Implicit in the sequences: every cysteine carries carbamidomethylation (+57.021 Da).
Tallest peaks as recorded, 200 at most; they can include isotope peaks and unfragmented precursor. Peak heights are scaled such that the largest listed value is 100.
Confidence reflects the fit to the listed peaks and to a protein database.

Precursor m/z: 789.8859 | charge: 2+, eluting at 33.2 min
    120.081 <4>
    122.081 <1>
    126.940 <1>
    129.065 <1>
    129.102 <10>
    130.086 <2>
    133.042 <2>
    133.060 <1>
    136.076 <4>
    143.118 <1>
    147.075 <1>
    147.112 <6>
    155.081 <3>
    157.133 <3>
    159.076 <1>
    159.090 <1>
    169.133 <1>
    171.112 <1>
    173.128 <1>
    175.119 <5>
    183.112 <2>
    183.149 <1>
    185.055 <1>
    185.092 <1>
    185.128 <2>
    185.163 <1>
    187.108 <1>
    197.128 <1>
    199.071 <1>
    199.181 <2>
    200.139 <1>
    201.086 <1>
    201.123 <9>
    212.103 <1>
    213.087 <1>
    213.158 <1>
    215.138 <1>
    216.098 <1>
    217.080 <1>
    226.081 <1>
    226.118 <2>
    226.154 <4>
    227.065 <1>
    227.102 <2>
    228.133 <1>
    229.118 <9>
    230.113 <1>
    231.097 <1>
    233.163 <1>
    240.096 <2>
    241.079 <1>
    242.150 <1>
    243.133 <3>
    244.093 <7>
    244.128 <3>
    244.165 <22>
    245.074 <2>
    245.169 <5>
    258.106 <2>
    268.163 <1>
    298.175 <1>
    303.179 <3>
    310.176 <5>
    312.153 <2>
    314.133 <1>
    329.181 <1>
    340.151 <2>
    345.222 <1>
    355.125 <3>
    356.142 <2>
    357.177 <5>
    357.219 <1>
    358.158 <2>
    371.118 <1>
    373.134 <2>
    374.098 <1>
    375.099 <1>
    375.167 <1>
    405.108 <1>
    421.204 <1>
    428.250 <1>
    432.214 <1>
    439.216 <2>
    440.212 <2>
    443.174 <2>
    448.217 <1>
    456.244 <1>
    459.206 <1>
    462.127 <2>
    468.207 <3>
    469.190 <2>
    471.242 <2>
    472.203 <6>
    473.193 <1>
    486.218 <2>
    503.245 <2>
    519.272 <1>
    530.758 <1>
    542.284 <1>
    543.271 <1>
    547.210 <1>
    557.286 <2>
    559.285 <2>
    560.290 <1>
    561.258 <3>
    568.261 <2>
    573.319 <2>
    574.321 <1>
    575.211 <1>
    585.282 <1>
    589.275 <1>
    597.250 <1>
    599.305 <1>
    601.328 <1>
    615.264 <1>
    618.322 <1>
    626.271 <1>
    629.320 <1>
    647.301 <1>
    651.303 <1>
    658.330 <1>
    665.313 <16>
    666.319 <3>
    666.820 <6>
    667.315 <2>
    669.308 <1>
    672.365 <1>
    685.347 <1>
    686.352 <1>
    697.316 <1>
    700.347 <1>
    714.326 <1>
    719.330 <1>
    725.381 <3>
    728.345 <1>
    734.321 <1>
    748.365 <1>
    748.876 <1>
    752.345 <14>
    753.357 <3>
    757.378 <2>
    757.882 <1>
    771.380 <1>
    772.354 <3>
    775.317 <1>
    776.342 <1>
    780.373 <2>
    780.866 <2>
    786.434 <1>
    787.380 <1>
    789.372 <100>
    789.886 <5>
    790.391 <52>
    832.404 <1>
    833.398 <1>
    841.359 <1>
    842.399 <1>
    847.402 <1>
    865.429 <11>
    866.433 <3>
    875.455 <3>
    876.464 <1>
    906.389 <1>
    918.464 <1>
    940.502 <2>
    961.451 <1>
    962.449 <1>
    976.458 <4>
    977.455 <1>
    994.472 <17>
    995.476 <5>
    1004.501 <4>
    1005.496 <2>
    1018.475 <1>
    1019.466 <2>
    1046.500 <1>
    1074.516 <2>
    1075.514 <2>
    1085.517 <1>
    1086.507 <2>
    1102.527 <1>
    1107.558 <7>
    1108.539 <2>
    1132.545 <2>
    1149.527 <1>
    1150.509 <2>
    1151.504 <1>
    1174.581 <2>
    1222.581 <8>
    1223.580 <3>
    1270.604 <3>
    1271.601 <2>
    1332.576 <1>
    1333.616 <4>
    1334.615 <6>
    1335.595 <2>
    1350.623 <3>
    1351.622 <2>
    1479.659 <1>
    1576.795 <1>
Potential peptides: {"VEQDIELSPEEYK": "fairly high, 90%"}
Modified residues: none
Fragment assignments: y1-H2O+ = 129.102, y1-NH3+ = 130.086, immonium Y = 136.076, y1+ = 147.112, internal SP = 185.092, a2+ = 201.123, internal IE-CO = 215.138, internal QD-CO = 216.098, internal PE = 227.102, b2+ = 229.118, internal EQ-CO = 230.113, internal EQ-H2O = 240.096, internal IE = 243.133, internal QD = 244.093, internal EQ = 258.106, internal LSP = 298.175, y2+ = 310.176, internal SPE = 314.133, a3+ = 329.181, b3-NH3+ = 340.151, internal EQD-H2O = 355.125, b3+ = 357.177, internal DIE = 358.158, internal EQD = 373.134, y3-H2O+ = 421.204, y3+ = 439.216, internal SPEE = 443.174, internal DIEL = 471.242, b4+ = 472.203, internal EQDI = 486.218, y4+ = 568.261, b5+ = 585.282, y5-H2O+ = 647.301, y5+ = 665.313, y5+ iso1 = 666.319, y11-H2O++ = 666.820, b6+ = 714.326, y6+ = 752.345, y7+ = 865.429, y7+ iso1 = 866.433, y8-H2O+ = 976.458, y8-H2O+ iso1 = 977.455, y8+ = 994.472, y8+ iso1 = 995.476, y9+ = 1107.558, y10+ = 1222.581, y10+ iso1 = 1223.580, y11-NH3+ = 1333.616, y11-NH3+ iso1 = 1334.615

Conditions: Proteolysis: trypsin. Precursors were fragmented using HCD.